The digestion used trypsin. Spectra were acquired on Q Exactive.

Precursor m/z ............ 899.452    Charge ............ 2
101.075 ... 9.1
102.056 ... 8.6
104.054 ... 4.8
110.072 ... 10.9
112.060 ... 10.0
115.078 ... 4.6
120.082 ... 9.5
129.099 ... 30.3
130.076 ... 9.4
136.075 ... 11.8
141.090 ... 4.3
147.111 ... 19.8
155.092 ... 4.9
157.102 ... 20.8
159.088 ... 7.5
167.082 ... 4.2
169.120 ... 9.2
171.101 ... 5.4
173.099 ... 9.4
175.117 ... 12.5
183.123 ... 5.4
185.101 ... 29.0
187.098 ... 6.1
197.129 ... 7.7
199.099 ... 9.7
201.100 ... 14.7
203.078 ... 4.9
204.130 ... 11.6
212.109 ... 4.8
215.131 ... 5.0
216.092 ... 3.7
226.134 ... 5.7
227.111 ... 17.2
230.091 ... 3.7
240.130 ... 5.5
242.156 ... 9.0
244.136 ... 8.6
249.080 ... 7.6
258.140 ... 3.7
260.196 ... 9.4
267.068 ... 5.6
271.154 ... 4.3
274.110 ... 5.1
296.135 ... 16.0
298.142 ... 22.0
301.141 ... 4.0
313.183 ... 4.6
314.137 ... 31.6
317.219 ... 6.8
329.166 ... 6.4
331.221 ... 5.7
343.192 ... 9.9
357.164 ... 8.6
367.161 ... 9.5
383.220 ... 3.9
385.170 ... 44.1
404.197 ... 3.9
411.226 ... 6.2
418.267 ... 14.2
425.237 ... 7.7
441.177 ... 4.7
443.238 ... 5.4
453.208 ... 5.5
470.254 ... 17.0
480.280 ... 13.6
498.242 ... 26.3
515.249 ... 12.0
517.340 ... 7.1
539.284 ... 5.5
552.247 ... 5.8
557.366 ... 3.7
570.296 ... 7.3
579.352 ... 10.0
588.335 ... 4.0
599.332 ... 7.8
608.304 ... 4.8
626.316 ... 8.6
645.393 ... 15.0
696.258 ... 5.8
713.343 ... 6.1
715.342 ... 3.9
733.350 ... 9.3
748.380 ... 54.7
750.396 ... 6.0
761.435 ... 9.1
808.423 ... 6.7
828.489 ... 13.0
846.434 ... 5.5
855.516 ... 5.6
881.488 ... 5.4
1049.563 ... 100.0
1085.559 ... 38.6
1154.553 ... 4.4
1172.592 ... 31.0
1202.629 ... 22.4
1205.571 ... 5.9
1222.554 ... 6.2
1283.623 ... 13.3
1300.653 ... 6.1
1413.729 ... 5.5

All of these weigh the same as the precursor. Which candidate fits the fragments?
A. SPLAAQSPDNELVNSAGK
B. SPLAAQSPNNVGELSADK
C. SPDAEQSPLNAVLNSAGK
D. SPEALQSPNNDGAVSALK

Selected: D, SPEALQSPNNDGAVSALK. Tally of matched b and y ions: 2 for A, 2 for B, 1 for C and 13 for D.

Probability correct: 99%
Annotation:
102.056 imm E
147.111 y1
167.082 b2-H2O
260.196 y2
298.142 int. PEA
314.137 b3
367.161 b4-H2O
385.170 b4
411.226 int. PEAL
418.267 y4
441.177 int. PNND
517.340 y5
539.284 int. PEALQ
608.304 b6-H2O
626.316 b6
645.393 y7
713.343 b7
1085.559 y11
1172.592 y12
1283.623 y13-NH3
1300.653 y13
1413.729 y14